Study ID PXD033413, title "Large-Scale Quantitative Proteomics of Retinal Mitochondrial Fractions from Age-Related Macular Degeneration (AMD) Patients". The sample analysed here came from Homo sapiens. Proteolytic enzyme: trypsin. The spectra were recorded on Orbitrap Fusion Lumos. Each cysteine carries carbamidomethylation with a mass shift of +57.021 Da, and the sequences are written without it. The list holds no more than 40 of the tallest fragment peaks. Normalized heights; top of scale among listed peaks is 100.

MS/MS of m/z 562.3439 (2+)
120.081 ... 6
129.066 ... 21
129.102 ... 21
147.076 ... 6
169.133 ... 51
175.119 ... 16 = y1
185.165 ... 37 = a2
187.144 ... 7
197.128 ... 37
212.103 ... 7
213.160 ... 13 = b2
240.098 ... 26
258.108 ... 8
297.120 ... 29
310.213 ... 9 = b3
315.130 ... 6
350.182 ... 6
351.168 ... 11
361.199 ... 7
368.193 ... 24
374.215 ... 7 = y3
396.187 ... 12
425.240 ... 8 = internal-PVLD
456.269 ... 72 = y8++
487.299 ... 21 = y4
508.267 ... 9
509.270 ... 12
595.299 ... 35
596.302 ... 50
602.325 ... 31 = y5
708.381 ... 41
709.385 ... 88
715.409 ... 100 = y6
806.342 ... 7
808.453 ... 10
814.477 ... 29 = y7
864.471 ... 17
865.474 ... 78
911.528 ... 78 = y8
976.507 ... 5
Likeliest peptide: VLPVLDLAQR
Match confidence: near certain
Modified residues: none
Theoretical neutral mass: 1122.6761 Da
Matched intensity: 40%
Bonds covered: 7 of 9
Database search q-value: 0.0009
Specificity: one end was not made by the enzyme